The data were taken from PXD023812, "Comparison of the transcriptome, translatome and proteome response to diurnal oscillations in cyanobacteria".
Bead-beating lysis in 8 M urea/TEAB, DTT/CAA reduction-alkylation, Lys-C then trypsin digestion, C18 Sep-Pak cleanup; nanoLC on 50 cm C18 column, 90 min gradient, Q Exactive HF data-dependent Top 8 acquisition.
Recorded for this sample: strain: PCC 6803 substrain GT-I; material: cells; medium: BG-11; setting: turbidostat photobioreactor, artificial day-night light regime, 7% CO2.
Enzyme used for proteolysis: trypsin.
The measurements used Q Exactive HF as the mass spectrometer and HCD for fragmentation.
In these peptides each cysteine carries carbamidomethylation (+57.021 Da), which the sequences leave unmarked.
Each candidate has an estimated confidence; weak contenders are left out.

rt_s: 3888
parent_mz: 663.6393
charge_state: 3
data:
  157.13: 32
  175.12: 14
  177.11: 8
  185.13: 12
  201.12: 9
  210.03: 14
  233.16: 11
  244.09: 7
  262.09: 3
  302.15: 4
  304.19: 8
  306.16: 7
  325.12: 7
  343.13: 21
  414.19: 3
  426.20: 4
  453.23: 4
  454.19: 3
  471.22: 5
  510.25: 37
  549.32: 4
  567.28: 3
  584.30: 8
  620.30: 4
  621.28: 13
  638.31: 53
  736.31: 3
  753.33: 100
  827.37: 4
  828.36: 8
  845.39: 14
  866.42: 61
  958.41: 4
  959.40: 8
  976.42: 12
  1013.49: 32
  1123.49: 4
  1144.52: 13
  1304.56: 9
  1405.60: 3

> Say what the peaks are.
175.12 [y1 +R]; 306.16 [y2 +M]; 453.23 [y3 +F]; 510.25 [y4 +G]; 638.31 [y5 +Q]; 753.33 [y6 +D]; 866.42 [y7 +I]; 1013.49 [y8 +F]; 1144.52 [y9 +M]; 1304.56 [y10 +C]; 1405.60 [y11 +T]; 185.13 [b2 +AI]; 471.22 [b5 +GDN]; 584.30 [b6 +L]; 845.39 [b8 +TC]; 976.42 [b9 +M]; 1123.49 [b10 +F]; 621.28 [y5-NH3]; 736.31 [y6-NH3]; 454.19 [b5-NH3]; 567.28 [b6-NH3]; 827.37 [b8-H2O]; 828.36 [b8-NH3]; 958.41 [b9-H2O]; 959.40 [b9-NH3]; 157.13 [a2]; 244.09 [int. DQ]; 262.09 [int. TC]

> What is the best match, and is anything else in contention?
AIGDNLTCMFIDQGFMR (prob. 99%)

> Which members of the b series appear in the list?
b2, b5, b6, b8, b9 and b10.

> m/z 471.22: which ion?
mz=471.22; ion=b5; description=the first 5 residues (AIGDN), charge 1+

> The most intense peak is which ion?
The annotation at m/z 753.33 is y6, which stands for the last 6 residues (DQGFMR), charge 1+.